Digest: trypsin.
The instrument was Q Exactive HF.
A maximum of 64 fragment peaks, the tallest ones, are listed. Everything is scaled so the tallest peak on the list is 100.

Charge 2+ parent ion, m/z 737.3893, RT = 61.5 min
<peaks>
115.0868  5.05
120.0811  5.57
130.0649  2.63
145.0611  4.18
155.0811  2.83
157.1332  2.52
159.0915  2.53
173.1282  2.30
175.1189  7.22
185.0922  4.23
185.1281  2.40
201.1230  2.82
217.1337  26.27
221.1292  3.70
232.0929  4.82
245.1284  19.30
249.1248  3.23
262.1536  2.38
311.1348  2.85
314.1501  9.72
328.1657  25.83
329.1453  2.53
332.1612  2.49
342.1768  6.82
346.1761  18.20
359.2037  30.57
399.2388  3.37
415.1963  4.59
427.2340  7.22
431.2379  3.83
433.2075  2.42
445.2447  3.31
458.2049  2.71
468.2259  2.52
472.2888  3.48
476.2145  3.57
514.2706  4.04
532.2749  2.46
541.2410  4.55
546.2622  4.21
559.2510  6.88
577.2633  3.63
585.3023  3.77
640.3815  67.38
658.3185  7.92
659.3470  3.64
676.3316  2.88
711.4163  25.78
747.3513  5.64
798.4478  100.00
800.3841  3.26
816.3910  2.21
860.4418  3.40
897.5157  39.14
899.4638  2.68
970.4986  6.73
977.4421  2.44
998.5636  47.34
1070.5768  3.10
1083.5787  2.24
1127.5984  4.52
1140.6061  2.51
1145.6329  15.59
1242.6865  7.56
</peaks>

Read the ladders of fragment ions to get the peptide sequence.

The precursor's neutral mass is 1472.764 Da, given m/z 737.3893 and charge 2+.

From a start of water plus a proton (19.018), the y ions read from the C-terminal end:
y1 175.1189: +156.1011 = R
y2 262.1536: +87.0347 = S
y3 359.2037: +97.0501 = P
y4 472.2888: +113.0851 = L/I
y6 640.3815: +168.0927 = a gap that may be A + P (this step gives no order)
y7 711.4163: +71.0348 = A
y8 798.4478: +87.0315 = S
y9 897.5157: +99.0679 = V
y10 998.5636: +101.0479 = T
y11 1145.6329: +147.0693 = F
y12 1242.6865: +97.0536 = P
MH+ minus the last y ion: 231.08 = a gap that may be A + C(+57.02) (this step gives no order)

From the N-terminus, the b series, with one proton (1.007) as its origin:
b2 145.0611: +144.0538 = a gap that may be G + S (this step gives no order)
b3 232.0929: +87.0318 = S
b4 329.1453: +97.0524 = P
b5 476.2145: +147.0692 = F
b6 577.2633: +101.0488 = T
b7 676.3316: +99.0683 = V

The steps fix [gap 144.0538]SPFTVSA[gap 168.0927]LPSR, where a mass stands for residues that they leave open. Each L may be isoleucine.

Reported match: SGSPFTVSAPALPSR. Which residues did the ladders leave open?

144.0538: SG, 144.053 by calculation
168.0927: PA, 168.090 by calculation
Whole peptide: calculated 1472.762 Da, measured 1472.764.

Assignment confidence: 0.99
Peak annotations: immonium F 120.0811, b_2 145.0611, AL-CO internal 157.1332, TV-CO internal 173.1282, y_1 175.1189, SP internal 185.0922, AL internal 185.1281, TV internal 201.1230, PF-CO internal 217.1337, FT-CO internal 221.1292, b_3 232.0929, PF internal 245.1284, FT internal 249.1248, y_2 262.1536, b_4-H2O 311.1348, SPF-H2O internal 314.1501, PFT-H2O internal 328.1657, b_4 329.1453, SPF internal 332.1612, y_3-NH3 342.1768, PFT internal 346.1761, y_3 359.2037, SPFT internal 433.2075, PFTV internal 445.2447, b_5-H2O 458.2049, y_4 472.2888, b_5 476.2145, PFTVS internal 532.2749, b_6-H2O 559.2510, b_6 577.2633, y_6 640.3815, b_7-H2O 658.3185, b_7 676.3316, y_7 711.4163, y_8 798.4478, b_9-H2O 816.3910, y_9 897.5157, y_10 998.5636, y_11 1145.6329, y_12 1242.6865